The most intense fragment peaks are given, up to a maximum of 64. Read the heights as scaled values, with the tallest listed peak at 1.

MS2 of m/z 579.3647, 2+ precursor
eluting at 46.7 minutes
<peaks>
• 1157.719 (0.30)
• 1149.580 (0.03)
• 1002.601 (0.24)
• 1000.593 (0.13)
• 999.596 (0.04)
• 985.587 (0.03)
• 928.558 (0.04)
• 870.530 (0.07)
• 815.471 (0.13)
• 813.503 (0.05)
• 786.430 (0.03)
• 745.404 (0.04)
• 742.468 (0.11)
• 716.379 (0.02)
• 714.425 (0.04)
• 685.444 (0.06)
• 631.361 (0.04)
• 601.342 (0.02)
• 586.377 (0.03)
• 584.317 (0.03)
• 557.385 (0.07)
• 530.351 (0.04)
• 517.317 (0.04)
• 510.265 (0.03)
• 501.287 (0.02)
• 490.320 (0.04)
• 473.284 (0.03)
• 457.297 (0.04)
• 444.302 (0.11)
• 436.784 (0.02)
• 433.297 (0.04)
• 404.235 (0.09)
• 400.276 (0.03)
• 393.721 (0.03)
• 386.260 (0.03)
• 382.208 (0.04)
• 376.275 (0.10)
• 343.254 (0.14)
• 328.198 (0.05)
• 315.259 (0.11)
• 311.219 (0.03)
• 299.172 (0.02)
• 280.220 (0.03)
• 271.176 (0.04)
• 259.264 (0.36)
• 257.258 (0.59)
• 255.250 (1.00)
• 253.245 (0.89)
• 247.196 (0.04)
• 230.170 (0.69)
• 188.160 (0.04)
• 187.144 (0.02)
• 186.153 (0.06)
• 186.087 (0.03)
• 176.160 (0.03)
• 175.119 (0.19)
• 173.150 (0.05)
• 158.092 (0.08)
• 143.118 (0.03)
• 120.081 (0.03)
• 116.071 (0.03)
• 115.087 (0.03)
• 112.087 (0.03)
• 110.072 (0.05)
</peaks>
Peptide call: [+229.1629]-LTIQGAGLR (confident)
PTMs: a TMT 6/10/11-plex tag on the N-terminus | Formula: C48[13C]4H93N14[15N]O14 | Calculated monoisotopic mass: 1156.7131 Da | Bonds covered: 8 of 8 | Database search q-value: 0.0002 | Source protein: Enoyl reductase (ER) domain-containing protein (KIW84_015518, A0A9D5BR15) | Position in protein: 276-284 | Protein's organism: Pisum sativum | Observed mass: 1156.715 Da | Order not shown by the fragments: none
Ions assigned:
175.119,y1 +R
473.284,y5
601.342,y6 +Q
714.425,y7 +I
815.471,y8 +T
343.254,b1 +[+229.1629]-L
444.302,b2 +T
557.385,b3 +I
685.444,b4 +Q
742.468,b5 +G
813.503,b6 +A
870.530,b7 +G
158.092,y1-NH3
271.176,y2-NH3
328.198,y3-NH3
584.317,y6-NH3
315.259,a1
1157.719,parent
112.087,Imm-R-NH3
230.170,cleaved tag

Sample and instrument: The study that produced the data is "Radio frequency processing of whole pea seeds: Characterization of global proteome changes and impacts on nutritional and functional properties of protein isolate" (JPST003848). The sample derives from Lathyrus oleraceus subsp. oleraceus. Experimental condition: material: seed protein isolate. The proteins underwent trypsin digestion. Instrument used: Q Exactive.